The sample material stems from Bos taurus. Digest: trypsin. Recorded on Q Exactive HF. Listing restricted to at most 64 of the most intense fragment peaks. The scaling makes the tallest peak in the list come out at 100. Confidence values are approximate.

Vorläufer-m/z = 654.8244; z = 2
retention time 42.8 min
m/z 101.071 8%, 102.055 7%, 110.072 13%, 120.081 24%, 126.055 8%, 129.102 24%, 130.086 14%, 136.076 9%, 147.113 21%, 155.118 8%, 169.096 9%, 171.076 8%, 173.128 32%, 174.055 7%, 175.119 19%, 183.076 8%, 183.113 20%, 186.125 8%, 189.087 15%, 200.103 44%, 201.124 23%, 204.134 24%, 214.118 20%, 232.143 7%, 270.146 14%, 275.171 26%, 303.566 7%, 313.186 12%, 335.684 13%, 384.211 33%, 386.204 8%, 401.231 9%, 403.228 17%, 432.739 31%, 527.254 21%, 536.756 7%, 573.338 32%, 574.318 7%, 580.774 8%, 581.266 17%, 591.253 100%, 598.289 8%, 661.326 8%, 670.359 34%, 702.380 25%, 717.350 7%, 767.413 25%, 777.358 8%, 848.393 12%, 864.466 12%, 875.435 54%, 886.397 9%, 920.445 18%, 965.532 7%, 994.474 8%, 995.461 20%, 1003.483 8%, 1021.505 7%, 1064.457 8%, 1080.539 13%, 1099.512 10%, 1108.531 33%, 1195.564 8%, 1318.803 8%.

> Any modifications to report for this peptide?
Yes. Reportable: dioxidation on W5.

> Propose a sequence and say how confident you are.
LSSTW(diox)EGIQAGK [very likely]

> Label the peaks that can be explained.
1108.531: y10; 173.128: a2; 573.338: y6; 275.171: y3; 702.380: y7; 204.134: y2; 129.102: y1-18; 201.124: b2; 147.113: y1; 183.113: b2-18; 920.445: y8; 403.228: y4; 270.146: b3-18; 130.086: y1-17; 313.186: int IQA; 598.289: y11^2; 1195.564: y11; 186.125: y2-18; 101.071: imm(Q); 1003.483: y9-18; 386.204: y4-17; 1021.505: y9; 102.055: imm(E)

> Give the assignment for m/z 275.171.
The peak at m/z 275.171 is y3: the last 3 residues (AGK), charge 1+.

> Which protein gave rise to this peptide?
Transaldolase (TALDO1, Q2TBL6), residues 143 to 154.